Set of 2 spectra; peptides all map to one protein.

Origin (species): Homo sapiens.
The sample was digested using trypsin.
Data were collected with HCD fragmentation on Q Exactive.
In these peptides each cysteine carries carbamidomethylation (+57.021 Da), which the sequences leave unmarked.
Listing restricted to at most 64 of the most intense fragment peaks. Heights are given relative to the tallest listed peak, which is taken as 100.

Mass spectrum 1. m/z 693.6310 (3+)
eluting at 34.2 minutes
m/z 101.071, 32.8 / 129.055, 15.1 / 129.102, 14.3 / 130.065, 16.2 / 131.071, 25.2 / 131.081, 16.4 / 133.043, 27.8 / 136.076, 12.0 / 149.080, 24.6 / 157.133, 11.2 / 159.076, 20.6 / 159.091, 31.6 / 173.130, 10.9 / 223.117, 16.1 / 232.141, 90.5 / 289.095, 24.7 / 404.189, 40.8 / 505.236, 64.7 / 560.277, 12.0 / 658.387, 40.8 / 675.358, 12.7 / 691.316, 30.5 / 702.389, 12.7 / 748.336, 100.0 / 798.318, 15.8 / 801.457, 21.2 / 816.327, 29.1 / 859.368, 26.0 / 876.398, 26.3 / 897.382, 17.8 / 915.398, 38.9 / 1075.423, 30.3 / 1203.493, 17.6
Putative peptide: TGTGTHTCVCQQGWTGN(+0.98)GR (confident)
Peaks accounted for:
imm Q 101.071
a2 131.081
imm C(cam) 133.043
b2 159.076
imm W 159.091
y2 232.141
int CQ 289.095
y4 404.189
y5 505.236
y6 691.316
y7 748.336
b8-H2O 798.318
b8 816.327
y8-NH3 859.368
y8 876.398
b9-H2O 897.382
b9 915.398
b10 1075.423
b11 1203.493

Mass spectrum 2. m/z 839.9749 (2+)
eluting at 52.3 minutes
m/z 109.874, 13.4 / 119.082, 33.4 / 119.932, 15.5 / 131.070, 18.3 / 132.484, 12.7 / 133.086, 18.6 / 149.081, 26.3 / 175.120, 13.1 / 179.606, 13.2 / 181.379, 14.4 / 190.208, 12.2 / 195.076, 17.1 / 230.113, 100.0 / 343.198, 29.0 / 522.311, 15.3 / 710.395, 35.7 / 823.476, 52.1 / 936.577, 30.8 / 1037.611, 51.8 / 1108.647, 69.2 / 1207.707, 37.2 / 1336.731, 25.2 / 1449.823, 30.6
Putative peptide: TQLEVATLISTPHIR (confident)
Peaks accounted for:
y1 175.120
b2 230.113
b3 343.198
y4 522.311
y6 710.395
y7 823.476
y8 936.577
y9 1037.611
y10 1108.647
y11 1207.707
y13 1449.823

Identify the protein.
Stabilin-2 (STAB2, Q8WWQ8).